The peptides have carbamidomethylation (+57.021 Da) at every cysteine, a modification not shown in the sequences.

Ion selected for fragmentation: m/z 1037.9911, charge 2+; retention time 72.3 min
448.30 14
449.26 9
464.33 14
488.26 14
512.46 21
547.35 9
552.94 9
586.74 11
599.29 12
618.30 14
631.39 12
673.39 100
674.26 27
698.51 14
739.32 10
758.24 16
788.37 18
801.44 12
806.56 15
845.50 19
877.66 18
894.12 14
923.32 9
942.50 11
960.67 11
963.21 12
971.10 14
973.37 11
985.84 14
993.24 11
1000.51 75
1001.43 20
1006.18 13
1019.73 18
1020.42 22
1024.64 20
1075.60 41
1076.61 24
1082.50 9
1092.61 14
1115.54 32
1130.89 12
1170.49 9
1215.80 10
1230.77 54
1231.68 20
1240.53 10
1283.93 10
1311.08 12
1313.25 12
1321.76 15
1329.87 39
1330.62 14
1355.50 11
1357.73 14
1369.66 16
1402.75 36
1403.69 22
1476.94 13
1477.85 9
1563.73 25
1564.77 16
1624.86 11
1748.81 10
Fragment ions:
- 448.30: y(3)
- 673.39: y(5)
- 788.37: y(6)
- 1000.51: y(8)
- 1115.54: y(9)
- 1230.77: y(10)
- 1329.87: y(11)
- 1563.73: y(13)
- 512.46: b(5)
- 599.29: b(6)
- 845.50: b(8)
- 960.67: b(9)
- 1075.60: b(10)
- 1402.75: b(13)
- 942.50: b(9)-H2O
- 674.26: y(5) 13C
- 1001.43: y(8) 13C
- 1076.61: b(10) 13C
- 1231.68: y(10) 13C
- 1403.69: b(13) 13C
- 1564.77: y(13) 13C
Best match: LGIEVSFVDDPDDPQSWR, 0.99
Molecular formula: C92H135N23O32 | Mass error: +1.6 ppm | Explained intensity: 54% | Cleavages seen: 9 of 17 | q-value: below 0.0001 | Organism: Cutibacterium granulosum | Observed mass: 2073.968 Da | Order not fixed by the main ion series: L1-V5, P11-D12, P14-Q15, S16-R18

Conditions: The sample was sourced from Cutibacterium granulosum DSM 20700. Protease used: trypsin. Fragmentation by CID; spectra measured on Orbitrap Fusion Lumos. MS2 resolution: low (0.5 m/z tolerance).